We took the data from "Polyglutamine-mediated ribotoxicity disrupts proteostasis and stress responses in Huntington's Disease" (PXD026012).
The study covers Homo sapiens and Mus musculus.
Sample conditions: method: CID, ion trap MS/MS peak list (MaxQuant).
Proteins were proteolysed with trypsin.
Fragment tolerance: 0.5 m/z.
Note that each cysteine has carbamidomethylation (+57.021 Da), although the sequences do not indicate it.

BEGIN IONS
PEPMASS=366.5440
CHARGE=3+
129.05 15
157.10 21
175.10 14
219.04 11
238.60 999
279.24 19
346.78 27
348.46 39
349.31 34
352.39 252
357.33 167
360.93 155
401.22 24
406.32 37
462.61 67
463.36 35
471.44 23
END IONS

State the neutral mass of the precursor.
Applying (m/z − 1.00728) × 3 yields 1096.610 Da.

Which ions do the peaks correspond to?
y1: 175.10
y3: 401.22
y5^3: 238.60
y7^2: 471.44
y5^2 or a3: 357.33
parent-H2O^3: 360.93

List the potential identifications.
(carb)-IIDRRPER
Reliability: high